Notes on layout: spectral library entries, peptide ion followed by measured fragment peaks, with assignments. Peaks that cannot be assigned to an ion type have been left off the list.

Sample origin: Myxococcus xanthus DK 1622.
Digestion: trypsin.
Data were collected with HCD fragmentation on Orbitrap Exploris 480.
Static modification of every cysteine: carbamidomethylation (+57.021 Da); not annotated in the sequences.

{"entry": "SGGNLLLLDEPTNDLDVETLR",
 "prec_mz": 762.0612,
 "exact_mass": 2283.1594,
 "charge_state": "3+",
 "masses": [313.1491, 316.1264, 358.1629, 389.2531, 412.1843, 428.1783, 429.2148, 471.2488, 514.3034, 518.2949, 524.2864, 525.2690, 542.2944, 617.3632, 627.8207, 628.3141, 636.8268, 638.3533, 655.3802, 732.3912, 751.4437, 768.4699, 815.4028, 845.4750, 883.4923, 960.5040, 1012.5320, 1074.5479, 1175.5880, 1254.6322, 1255.6262, 1272.6466],
 "heights": [81, 155, 128, 221, 308, 326, 420, 83, 109, 491, 130, 416, 312, 462, 136, 197, 979, 304, 229, 1000, 123, 88, 81, 419, 81, 354, 135, 396, 172, 96, 125, 457],
 "ann": ["int PTN", "b4", "int LDE", "y3", "b5-NH3", "int PTND", "b5", "int LLDE", "a6", "y4", "b6-H2O", "b6-NH3", "b6", "y5", "y11-H2O²⁺", "y11-NH3²⁺", "y11²⁺", "b7-NH3", "b7", "y6", "b8-NH3", "b8", "y14²⁺", "y7", "b9", "y8", "b10", "y9", "y10", "y11-H2O", "y11-NH3", "y11"]}
ID confidence: confident

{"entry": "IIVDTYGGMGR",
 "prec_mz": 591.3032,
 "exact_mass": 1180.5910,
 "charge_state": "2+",
 "masses": [265.1200, 326.2433, 362.1685, 420.2030, 460.2002, 469.2133, 477.2233, 640.2864, 741.3351, 838.3575, 856.3612, 937.4243, 955.4296, 1068.5099],
 "heights": [18, 32, 18, 37, 21, 34, 199, 159, 277, 40, 445, 60, 1000, 97],
 "ann": ["int TY", "b3", "y7-H2O²⁺", "y4", "y5-NH3", "y9-H2O²⁺", "y5", "y6", "y7", "y8-H2O", "y8", "y9-H2O", "y9", "y10"]}
ID confidence: confident

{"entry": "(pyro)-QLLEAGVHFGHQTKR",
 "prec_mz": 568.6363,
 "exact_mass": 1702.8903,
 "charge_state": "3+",
 "masses": [258.1109, 285.1351, 294.1559, 310.2128, 338.2079, 365.1942, 404.2592, 437.2369, 456.2386, 467.2498, 493.9320, 494.2691, 505.7678, 532.3247, 555.3017, 562.6351, 562.9724, 583.8137, 610.3216, 619.3314, 669.3776, 674.8474, 683.8523, 726.4016, 740.3938, 873.4667],
 "heights": [30, 30, 53, 46, 207, 37, 39, 55, 47, 80, 83, 117, 380, 64, 70, 31, 44, 513, 26, 1000, 38, 292, 605, 147, 132, 199],
 "ann": ["int EAG", "int HF", "int GVH", "a3", "b3", "int AGVH", "y3", "y7²⁺", "y12³⁺", "b4", "y13³⁺", "y13³⁺+i", "y8²⁺", "y4", "y9²⁺", "parent-H2O³⁺", "parent-H2O³⁺+i", "y10²⁺", "y11-H2O²⁺", "y11²⁺", "y5", "y12-H2O²⁺", "y12²⁺", "y6", "y13²⁺", "y7"]}
ID confidence: confident

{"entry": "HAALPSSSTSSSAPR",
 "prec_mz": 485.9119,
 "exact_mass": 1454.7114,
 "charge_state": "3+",
 "masses": [255.1458, 272.1711, 280.1416, 289.1597, 323.6686, 343.2086, 365.2304, 393.2268, 430.2404, 517.2758, 559.2991, 577.3106, 604.3061, 646.3304, 664.3450, 705.3557, 733.3609, 792.3812],
 "heights": [152, 122, 195, 104, 139, 98, 93, 1000, 384, 624, 194, 125, 767, 135, 133, 305, 165, 103],
 "ann": ["y2-NH3", "y2", "b3", "b6²⁺", "b7-H2O²⁺", "y3", "a4", "b4", "y4", "y5", "b6-H2O", "b6", "y6", "b7-H2O", "b7", "y7", "b8-H2O", "y8"]}
ID confidence: confident

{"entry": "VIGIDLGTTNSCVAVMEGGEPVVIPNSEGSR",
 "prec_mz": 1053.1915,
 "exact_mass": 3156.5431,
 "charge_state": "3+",
 "masses": [296.1971, 319.1735, 373.6739, 409.2822, 498.2939, 577.8120, 690.3440, 746.3427, 859.4285, 958.4992, 1154.6176, 1231.6118, 1283.6646, 1340.6830, 1384.6871, 1397.7119, 1401.7250, 1482.7665, 1500.7750, 1526.7493, 1657.7933],
 "heights": [256, 55, 76, 64, 65, 298, 101, 1000, 416, 334, 967, 92, 58, 68, 55, 141, 164, 55, 129, 98, 65],
 "ann": ["int PVV", "y3", "y7²⁺", "int PVVI", "b5", "y11²⁺", "y14-H2O²⁺", "y7", "y8", "y9", "y11", "b12", "y12", "y13", "b14-NH3", "y14", "b14", "b15-H2O", "b15", "y15", "y16"]}
ID confidence: confident